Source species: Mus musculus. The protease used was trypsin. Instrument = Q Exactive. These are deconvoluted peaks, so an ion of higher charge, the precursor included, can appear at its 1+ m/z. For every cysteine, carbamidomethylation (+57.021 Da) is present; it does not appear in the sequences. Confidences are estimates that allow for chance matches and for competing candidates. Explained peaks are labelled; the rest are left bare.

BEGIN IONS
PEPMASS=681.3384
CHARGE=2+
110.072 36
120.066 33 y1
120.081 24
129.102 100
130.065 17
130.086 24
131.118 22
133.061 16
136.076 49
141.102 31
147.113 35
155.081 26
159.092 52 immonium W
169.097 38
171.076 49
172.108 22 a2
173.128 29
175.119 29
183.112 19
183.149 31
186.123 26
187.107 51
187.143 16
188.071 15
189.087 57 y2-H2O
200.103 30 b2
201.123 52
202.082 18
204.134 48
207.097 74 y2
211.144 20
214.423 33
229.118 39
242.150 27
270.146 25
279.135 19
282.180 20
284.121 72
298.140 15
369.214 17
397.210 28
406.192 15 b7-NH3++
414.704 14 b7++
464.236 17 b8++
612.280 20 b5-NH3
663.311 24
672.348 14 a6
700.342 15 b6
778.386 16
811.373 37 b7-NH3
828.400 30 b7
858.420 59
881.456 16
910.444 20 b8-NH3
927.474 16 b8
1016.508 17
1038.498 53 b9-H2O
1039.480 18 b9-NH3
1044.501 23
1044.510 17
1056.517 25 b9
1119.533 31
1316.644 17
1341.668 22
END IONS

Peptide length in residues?
The peptide has 12 residues.

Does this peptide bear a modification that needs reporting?
No, none to report.

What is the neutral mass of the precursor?
(m/z − 1.00728) × 2 = 1360.662 Da.

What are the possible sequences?
QAWKDAQVEVST (99%)

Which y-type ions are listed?
y1 and y2.

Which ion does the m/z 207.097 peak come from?
m/z 207.097 represents y2, namely the last 2 residues (ST), charge 1+.

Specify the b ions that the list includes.
b2, b6, b7, b8 and b9.